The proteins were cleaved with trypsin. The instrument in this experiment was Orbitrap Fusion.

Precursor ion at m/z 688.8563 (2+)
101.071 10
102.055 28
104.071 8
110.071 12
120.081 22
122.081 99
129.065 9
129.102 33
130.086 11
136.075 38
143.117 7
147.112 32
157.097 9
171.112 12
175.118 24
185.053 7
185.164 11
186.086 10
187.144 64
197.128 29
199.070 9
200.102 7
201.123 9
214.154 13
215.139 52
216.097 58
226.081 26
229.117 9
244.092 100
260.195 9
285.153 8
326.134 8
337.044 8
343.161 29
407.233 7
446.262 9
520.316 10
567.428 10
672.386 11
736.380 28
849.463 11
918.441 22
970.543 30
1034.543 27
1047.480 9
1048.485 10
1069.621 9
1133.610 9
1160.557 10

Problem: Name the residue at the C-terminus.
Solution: It is lysine (K).

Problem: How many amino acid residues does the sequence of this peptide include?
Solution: The peptide has 12 residues.

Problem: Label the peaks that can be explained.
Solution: y1+ +K at 147.112, y2+ +L at 260.195, y3+ +M[+15.9949] at 407.233, y4+ +L at 520.316, y6+ +SE at 736.380, y7+ +I at 849.463, y9+ +GQ at 1034.543, y10+ +V at 1133.610, b2+ +NE at 244.092, b3+ +V at 343.161, y1-H2O+ at 129.102, y1-NH3+ at 130.086, y6-CH4SO+ at 672.386, y10-CH4SO+ at 1069.621, b2-H2O+ at 226.081, b3-NH3+ at 326.134, a2+ at 216.097, internal VGQ at 285.153, Imm-Q at 101.071, Imm-E at 102.055

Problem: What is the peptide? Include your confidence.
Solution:
- NEVGQISELM[+15.9949]LK (99%)

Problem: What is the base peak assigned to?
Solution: The ion b2+ accounts for m/z 244.092: the first 2 residues (NE), charge 1+.

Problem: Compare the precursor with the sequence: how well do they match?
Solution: The m/z should be 688.8581 in theory, so the error is -2.7 ppm.

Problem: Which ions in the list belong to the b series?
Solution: b2 and b3.

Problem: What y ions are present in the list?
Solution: y1, y2, y3, y4, y6, y7, y9 and y10.